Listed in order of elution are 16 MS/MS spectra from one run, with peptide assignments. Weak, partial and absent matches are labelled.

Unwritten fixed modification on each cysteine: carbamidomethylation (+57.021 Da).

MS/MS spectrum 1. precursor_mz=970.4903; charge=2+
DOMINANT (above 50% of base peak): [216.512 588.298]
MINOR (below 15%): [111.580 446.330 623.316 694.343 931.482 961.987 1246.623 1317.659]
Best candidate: VIGDTHASEVSQKPNTEK
How sure: 60%
Fragment ions: 588.30: y5, 931.48: y8, 1246.62: y11, 1317.66: y12, 623.32: b6, 694.34: b7

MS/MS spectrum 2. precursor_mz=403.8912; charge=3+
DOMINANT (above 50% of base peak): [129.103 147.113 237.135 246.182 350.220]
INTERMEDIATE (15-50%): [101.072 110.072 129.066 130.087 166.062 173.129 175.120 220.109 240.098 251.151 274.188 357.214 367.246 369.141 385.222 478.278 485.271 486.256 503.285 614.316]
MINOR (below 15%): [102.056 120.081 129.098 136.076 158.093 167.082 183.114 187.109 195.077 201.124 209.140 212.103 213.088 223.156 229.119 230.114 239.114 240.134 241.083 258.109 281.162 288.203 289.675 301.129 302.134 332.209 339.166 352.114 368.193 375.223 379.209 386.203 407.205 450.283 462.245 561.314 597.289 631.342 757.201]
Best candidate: VHLQTQQEVK
How sure: 99%
Chemical formula: C52H88N16O17 | Precursor error: +0.4 ppm
Fragment ions: 147.11: y1, 246.18: y2, 375.22: y3, 503.29: y4, 631.34: y5, 237.14: b2, 350.22: b3, 478.28: b4, 129.10: y1-H2O, 130.09: y1-NH3, 357.21: y3-H2O, 485.27: y4-H2O, 486.26: y4-NH3, 614.32: y5-NH3, 332.21: b3-H2O, 561.31: b5-H2O, 281.16: b5-H2O++, 209.14: a2, 450.28: a4, 201.12: int EV-CO, 212.10: int QT-H2O, 223.16: int HL-CO, 229.12: int EV, 230.11: int QT, 240.10: int QE-H2O, 251.15: int HL, 258.11: int QE, 379.21: int HLQ, 101.07: imm. Q, 102.06: imm. E, 110.07: imm. H

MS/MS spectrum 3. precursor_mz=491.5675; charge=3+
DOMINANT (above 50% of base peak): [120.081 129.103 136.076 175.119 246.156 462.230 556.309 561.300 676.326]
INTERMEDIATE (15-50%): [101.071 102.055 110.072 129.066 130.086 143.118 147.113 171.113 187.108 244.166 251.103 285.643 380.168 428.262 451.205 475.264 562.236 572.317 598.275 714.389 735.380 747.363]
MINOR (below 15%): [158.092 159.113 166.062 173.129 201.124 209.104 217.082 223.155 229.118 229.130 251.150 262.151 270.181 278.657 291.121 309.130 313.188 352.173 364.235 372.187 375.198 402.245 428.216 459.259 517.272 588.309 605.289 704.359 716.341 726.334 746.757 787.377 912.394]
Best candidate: GNHAAFQADVSEAR
How sure: 99%
Chemical formula: C61H93N21O22 | Precursor error: +0.2 ppm | Species: Homo sapiens
Fragment ions: 175.12: y1, 246.16: y2, 375.20: y3, 462.23: y4, 561.30: y5, 676.33: y6, 747.36: y7, 309.13: b3, 380.17: b4, 451.21: b5, 598.28: b6, 726.33: b7, 912.39: b9, 158.09: y1-NH3, 229.13: y2-NH3, 291.12: b3-H2O, 352.17: a4, 159.11: int VS-CO, 187.11: int VS, 209.10: int HA, 217.08: int SE, 101.07: imm. Q, 102.06: imm. E, 110.07: imm. H, 120.08: imm. F

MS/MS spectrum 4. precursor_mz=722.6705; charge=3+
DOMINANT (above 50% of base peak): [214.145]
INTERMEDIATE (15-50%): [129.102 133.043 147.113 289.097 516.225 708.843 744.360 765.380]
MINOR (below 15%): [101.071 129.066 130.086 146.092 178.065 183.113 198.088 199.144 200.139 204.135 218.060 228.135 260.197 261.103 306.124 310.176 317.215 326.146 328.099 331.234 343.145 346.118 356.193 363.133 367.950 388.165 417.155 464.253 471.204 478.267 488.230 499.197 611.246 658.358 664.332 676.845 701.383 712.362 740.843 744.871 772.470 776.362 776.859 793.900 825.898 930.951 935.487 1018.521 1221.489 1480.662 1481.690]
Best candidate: AGCQVVAPSDM[+15.9949]M[+15.9949]DGRVEAIK
How sure: 99%
Chemical formula: C87H148N26O32S3 | Precursor error: -0.8 ppm | Species: Homo sapiens
Fragment ions: 147.11: y1, 260.20: y2, 331.23: y3, 772.47: y7, 740.84: y13++, 776.36: y14++, 825.90: y15++, 129.07: b2, 289.10: b3, 417.16: b4, 516.23: b5, 129.10: y1-H2O, 130.09: y1-NH3, 708.84: y13-CH4SO++, 744.36: y14-CH4SO++, 793.90: y15-CH4SO++, 930.95: y17-NH3++, 499.20: b5-NH3, 765.38: b8-H2O, 101.07: a2, 261.10: a3, 488.23: a5, 346.12: int GCQ, 388.17: int CQV, 133.04: imm. C(cam), 776.86: y14++ isotope

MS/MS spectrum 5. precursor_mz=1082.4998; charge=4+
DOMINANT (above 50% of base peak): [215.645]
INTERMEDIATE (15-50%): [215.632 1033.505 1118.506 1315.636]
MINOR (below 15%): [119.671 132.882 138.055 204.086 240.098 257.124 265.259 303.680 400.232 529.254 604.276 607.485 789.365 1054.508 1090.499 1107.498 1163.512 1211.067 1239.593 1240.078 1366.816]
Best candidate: M[+15.9949]RPQPYGGTNPYSQQQGPPSGPQQGHGYPGQPYGSQTPQR
How sure: 60%
Fragment ions: 400.23: y3, 1033.51: y9, 1315.64: y12, 1211.07: y23++, 1239.59: y24++, 529.25: b4, 789.37: b6, 1118.51: b10, 1054.51: b10-CH4SO, 604.28: int PYSQQ

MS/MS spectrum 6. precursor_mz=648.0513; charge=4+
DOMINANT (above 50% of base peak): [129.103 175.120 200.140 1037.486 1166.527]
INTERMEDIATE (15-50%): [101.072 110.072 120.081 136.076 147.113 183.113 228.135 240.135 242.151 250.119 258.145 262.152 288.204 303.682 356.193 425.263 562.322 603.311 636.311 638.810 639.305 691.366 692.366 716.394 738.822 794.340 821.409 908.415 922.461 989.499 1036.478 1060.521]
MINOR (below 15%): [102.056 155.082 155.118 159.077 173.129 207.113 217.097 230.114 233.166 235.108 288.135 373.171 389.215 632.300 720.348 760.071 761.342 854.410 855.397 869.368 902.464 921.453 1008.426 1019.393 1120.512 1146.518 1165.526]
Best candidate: NLQTEQASLQSENTHFENENQK
How sure: 90%
Chemical formula: C106H165N33O43 | Precursor error: +0.8 ppm | Species: Homo sapiens
Fragment ions: 147.11: y1, 389.22: y3, 632.30: y5, 761.34: y6, 908.42: y7, 1146.52: y9, 738.82: y12++, 228.14: b2, 356.19: b3, 1036.48: b18++, 129.10: y1-H2O, 258.15: y2-NH3, 794.34: y13-NH3++, 854.41: b8-H2O, 200.14: a2, 101.07: imm. Q, 102.06: imm. E, 110.07: imm. H, 120.08: imm. F

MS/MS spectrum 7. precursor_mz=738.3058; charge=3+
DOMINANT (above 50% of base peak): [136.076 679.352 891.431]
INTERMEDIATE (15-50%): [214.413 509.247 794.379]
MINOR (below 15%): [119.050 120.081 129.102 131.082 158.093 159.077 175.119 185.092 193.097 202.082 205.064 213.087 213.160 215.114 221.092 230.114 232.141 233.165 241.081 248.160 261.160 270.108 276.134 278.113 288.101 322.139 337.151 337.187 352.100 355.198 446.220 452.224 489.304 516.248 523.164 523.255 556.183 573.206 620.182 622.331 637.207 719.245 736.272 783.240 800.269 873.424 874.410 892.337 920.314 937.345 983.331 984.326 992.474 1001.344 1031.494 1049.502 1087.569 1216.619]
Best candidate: M[+15.9949]GM[+15.9949]GNNYSGGYGTPDGLGGYGR
How sure: 99%
Chemical formula: C91H133N27O34S2 | Precursor error: +0.3 ppm | Species: Homo sapiens
Fragment ions: 175.12: y1, 232.14: y2, 452.22: y4, 509.25: y5, 622.33: y6, 679.35: y7, 794.38: y8, 891.43: y9, 446.22: y9++, 992.47: y10, 1049.50: y11, 205.06: b2, 352.10: b3, 523.16: b5, 637.21: b6, 800.27: b7, 1001.34: b10, 158.09: y1-NH3, 215.11: y2-NH3, 873.42: y9-H2O, 874.41: y9-NH3, 1031.49: y11-H2O, 516.25: y11-H2O++, 288.10: b3-CH4SO, 573.21: b6-CH4SO, 620.18: b6-NH3, 736.27: b7-CH4SO, 783.24: b7-NH3, 937.35: b10-CH4SO, 983.33: b10-H2O, 984.33: b10-NH3, 131.08: int GT-CO, 159.08: int GT, 185.09: int PD-CO, 193.10: int GY-CO, 202.08: int SGG, 213.09: int PD, 221.09: int GY, 270.11: int PDG, 278.11: int NY, 322.14: int YGT, 136.08: imm. Y

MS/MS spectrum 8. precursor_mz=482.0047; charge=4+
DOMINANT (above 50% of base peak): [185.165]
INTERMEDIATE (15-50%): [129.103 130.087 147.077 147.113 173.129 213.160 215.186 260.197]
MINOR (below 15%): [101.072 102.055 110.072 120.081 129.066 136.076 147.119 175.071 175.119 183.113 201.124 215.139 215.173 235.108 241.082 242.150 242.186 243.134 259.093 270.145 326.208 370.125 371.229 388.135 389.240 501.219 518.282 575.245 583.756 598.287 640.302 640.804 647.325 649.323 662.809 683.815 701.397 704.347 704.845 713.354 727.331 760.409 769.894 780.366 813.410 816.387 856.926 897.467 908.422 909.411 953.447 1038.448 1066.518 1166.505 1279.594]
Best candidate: VISSLQEDRHLEEELK
How sure: 99%
Chemical formula: C82H137N23O30 | Precursor error: -0.2 ppm
Fragment ions: 147.11: y1, 260.20: y2, 389.24: y3, 518.28: y4, 647.33: y5, 760.41: y6, 897.47: y7, 649.32: y10++, 713.35: y11++, 769.89: y12++, 813.41: y13++, 856.93: y14++, 213.16: b2, 129.10: y1-H2O, 130.09: y1-NH3, 242.19: y2-H2O, 371.23: y3-H2O, 640.80: y10-NH3++, 704.35: y11-H2O++, 704.85: y11-NH3++, 185.17: a2, 147.08: int SS-CO, 173.13: int IS-CO, 175.07: int SS, 183.11: int IS-H2O, 201.12: int IS, 215.14: int LE-CO, 241.08: int EE-H2O, 242.15: int LQ, 243.13: int LE, 259.09: int EE, 370.13: int EEE-H2O, 388.14: int EEE, 501.22: int LEEE, 101.07: imm. Q, 102.06: imm. E, 110.07: imm. H

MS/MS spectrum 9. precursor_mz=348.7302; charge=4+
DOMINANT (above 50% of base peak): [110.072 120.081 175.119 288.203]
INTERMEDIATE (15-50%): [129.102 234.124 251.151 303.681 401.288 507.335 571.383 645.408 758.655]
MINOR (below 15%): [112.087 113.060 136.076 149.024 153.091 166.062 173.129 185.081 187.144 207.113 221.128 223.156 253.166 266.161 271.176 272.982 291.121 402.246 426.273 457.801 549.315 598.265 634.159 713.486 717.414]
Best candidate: LHKVLRPFLLR
How sure: 99%
Chemical formula: C67H114N20O12 | Precursor error: -0.6 ppm
Fragment ions: 175.12: y1, 288.20: y2, 401.29: y3, 645.41: y5, 457.80: y7++, 507.34: y8++, 571.38: y9++, 251.15: b2, 271.18: y2-NH3, 223.16: a2, 266.16: int HK, 110.07: imm. H, 112.09: imm. R-NH3, 120.08: imm. F

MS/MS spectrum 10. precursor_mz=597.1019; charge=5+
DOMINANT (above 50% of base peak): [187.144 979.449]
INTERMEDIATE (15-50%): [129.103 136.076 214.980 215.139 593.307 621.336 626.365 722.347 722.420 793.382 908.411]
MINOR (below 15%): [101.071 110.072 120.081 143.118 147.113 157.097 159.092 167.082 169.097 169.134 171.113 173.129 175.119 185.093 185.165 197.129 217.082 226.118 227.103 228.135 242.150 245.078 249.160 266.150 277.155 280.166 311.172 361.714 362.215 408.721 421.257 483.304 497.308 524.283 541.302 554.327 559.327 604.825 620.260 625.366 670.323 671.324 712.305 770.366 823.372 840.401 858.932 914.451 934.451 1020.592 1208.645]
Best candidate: KPFHTDNPSIQGQWHPFTNKPTTFR
How sure: 90%
Chemical formula: C137H197N39O37 | Precursor error: -0.0 ppm | Species: Homo sapiens
Fragment ions: 175.12: y1, 524.28: y4, 621.34: y5, 311.17: y5++, 1208.65: y10, 604.83: y10++, 858.93: y14++, 840.40: b7, 914.45: y15-NH3++, 823.37: b7-NH3, 101.07: imm. Q, 110.07: imm. H, 120.08: imm. F, 159.09: imm. W
Probable co-eluting peptide: M[+15.9949]EKPPAPPSLPAGPPGVK (3+), giving 147.11: y1, 497.31: y5, 554.33: y6, 625.37: y7, 670.32: b6, 722.42: y8

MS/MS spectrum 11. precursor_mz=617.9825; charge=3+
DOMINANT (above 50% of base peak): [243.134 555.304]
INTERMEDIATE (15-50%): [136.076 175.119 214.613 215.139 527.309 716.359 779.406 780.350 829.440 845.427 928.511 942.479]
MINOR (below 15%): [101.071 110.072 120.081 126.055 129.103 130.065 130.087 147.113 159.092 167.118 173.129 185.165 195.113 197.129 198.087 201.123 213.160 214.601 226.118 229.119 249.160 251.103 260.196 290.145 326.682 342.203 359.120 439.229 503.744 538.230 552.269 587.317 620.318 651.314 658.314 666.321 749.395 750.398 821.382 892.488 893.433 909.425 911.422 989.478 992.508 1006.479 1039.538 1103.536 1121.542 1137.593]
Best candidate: RGPPFPPPPPGAM[+15.9949]FGASR
How sure: 90%
Chemical formula: C85H126N24O21S | Precursor error: +0.4 ppm | Species: Homo sapiens
Fragment ions: 175.12: y1, 909.43: y9, 1006.48: y10, 503.74: y10++, 1103.54: y11, 552.27: y11++, 555.30: b5, 326.68: b6++, 620.32: y6-CH4SO, 845.43: y9-CH4SO, 942.48: y10-CH4SO, 1039.54: y11-CH4SO, 829.44: b8-NH3, 527.31: a5, 226.12: int PGA, 120.08: imm. F
Probable co-eluting peptide: IEVIEIM[+15.9949]TDR (2+), giving 243.13: b2, 290.15: y2, 342.20: b3, 538.23: y4, 651.31: y5, 992.51: y8

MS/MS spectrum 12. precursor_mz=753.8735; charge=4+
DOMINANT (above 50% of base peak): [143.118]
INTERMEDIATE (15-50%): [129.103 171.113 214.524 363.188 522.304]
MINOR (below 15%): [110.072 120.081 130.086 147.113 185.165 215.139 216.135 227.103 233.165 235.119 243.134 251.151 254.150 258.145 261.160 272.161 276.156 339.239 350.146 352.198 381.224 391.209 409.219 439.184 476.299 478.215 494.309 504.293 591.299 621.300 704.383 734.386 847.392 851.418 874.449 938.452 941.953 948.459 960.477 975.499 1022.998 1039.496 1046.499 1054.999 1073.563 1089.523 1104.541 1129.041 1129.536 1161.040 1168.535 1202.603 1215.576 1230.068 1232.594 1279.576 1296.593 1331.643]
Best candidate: AVLGTIHPDPEIEESKQETSM[+15.9949]ILDSEK
How sure: 99%
Chemical formula: C128H210N32O49S | Precursor error: +0.1 ppm | Species: Homo sapiens
Fragment ions: 147.11: y1, 276.16: y2, 363.19: y3, 478.22: y4, 591.30: y5, 704.38: y6, 851.42: y7, 938.45: y8, 1039.50: y9, 1168.54: y10, 1296.59: y11, 941.95: y16++, 1055.00: y18++, 1161.04: y20++, 171.11: b2, 129.10: y1-H2O, 130.09: y1-NH3, 258.15: y2-H2O, 874.45: y8-CH4SO, 975.50: y9-CH4SO, 1104.54: y10-CH4SO, 1232.59: y11-CH4SO, 1279.58: y11-NH3, 1023.00: y18-CH4SO++, 1129.04: y20-CH4SO++, 143.12: a2, 215.14: int TI, 216.14: int SK, 227.10: int PE, 235.12: int HP, 243.13: int EI, 251.15: int IH, 254.15: int LGT-H2O, 272.16: int LGT, 350.15: int HPD, 352.20: int TIH, 409.22: int GTIH, 439.18: int PDPE, 110.07: imm. H, 1129.54: y20-CH4SO++ isotope

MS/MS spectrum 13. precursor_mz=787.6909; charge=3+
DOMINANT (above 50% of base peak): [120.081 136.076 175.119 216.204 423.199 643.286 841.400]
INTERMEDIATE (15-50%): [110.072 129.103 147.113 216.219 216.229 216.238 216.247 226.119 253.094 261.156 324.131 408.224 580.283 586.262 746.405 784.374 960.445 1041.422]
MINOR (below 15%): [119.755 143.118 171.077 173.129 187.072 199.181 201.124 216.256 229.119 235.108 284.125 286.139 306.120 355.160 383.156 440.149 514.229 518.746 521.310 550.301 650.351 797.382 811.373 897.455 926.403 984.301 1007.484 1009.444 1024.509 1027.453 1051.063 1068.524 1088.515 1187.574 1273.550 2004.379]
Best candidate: HDAVYGPADTM[+15.9949]VQYM[+15.9949]ELFNK
How sure: 99%
Chemical formula: C104H153N25O34S2 | Precursor error: +2.3 ppm | Species: Homo sapiens
Fragment ions: 147.11: y1, 261.16: y2, 408.22: y3, 521.31: y4, 650.35: y5, 797.38: y6, 960.45: y7, 1088.52: y8, 1187.57: y9, 253.09: b2, 324.13: b3, 423.20: b4, 586.26: b5, 643.29: b6, 811.37: b8, 926.40: b9, 1027.45: b10, 514.23: b10++, 1273.55: b12, 129.10: y1-H2O, 1024.51: y8-CH4SO, 306.12: b3-H2O, 1009.44: b10-H2O, 187.07: int DA, 226.12: int GPA, 284.13: int PAD, 286.14: int DAV, 440.15: int YM[+15.9949]E, 110.07: imm. H, 120.08: imm. F, 136.08: imm. Y

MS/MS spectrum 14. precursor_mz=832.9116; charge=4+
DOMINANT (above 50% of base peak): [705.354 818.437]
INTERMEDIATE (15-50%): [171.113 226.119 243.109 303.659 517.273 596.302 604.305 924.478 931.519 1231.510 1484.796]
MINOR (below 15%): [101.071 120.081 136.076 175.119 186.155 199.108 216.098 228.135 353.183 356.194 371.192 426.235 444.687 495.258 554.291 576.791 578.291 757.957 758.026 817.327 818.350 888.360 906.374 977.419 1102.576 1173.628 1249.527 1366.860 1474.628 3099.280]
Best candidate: FGAM[+15.9949]GGGGPSAAGGGTPQPTATPTLNQLLTSPSSAR
How sure: 90%
Chemical formula: C140H226N42O50S | Precursor error: +0.6 ppm | Species: Homo sapiens
Fragment ions: 175.12: y1, 517.27: y5, 604.31: y6, 705.35: y7, 353.18: y7++, 818.44: y8, 931.52: y9, 1173.63: y11, 1484.80: y14, 906.37: b11, 977.42: b12, 1249.53: b16, 1474.63: b18, 817.33: b10-H2O, 888.36: b11-H2O, 1231.51: b16-H2O, 171.11: int TP-CO, 199.11: int TP, 216.10: int GGT, 226.12: int PQ, 228.14: int LN, 243.11: int NQ, 356.19: int LNQ, 371.19: int PTAT, 426.24: int PTLN, 495.26: int PQPTA, 554.29: int PTLNQ, 596.30: int PQPTAT, 101.07: imm. Q, 120.08: imm. F

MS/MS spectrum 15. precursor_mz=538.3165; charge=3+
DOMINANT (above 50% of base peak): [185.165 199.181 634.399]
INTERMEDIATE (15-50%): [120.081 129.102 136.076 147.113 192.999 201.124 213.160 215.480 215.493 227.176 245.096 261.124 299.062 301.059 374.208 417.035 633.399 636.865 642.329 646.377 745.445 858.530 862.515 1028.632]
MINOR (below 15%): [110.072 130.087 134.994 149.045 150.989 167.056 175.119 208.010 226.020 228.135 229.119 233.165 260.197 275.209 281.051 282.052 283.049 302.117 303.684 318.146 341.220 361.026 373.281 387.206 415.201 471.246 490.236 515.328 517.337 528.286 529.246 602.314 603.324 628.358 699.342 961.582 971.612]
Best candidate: IINPM[+15.9949]GLLVEELKK
How sure: 99%
Chemical formula: C73H129N17O21S | Precursor error: +0.4 ppm | Species: Homo sapiens
Fragment ions: 147.11: y1, 275.21: y2, 517.34: y4, 646.38: y5, 745.45: y6, 858.53: y7, 971.61: y8, 1028.63: y9, 636.87: y11++, 227.18: b2, 341.22: b3, 642.33: b6, 129.10: y1-H2O, 130.09: y1-NH3, 199.18: a2, 302.12: int PM[+15.9949]G, 318.15: int M[+15.9949]GL, 415.20: int PM[+15.9949]GL, 471.25: int LVEE, 528.29: int PM[+15.9949]GLL

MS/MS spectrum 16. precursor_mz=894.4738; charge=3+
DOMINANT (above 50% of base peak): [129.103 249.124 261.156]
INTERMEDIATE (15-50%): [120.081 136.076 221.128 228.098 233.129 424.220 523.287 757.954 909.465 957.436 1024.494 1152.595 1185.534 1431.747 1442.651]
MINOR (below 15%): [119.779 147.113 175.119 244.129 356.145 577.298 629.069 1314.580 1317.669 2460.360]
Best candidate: GSTPYGGVKLEDLIVKDGLTDVYNK
How sure: 90%
Chemical formula: C120H193N29O40 | Precursor error: +1.3 ppm | Species: Homo sapiens
Fragment ions: 147.11: y1, 261.16: y2, 424.22: y3, 523.29: y4, 909.47: y8, 1024.49: y9, 1152.60: y10, 1317.67: b13, 129.10: y1-H2O, 244.13: y2-NH3, 228.10: b3-H2O, 136.08: imm. Y

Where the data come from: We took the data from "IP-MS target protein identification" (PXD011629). Sample conditions: material: SDS-PAGE gel band of immunoprecipitate; treatment: immunoprecipitation with monoclonal antibody; extract: antibody pull-down, in-gel digest. The proteins underwent trypsin digestion. Fragmented by HCD.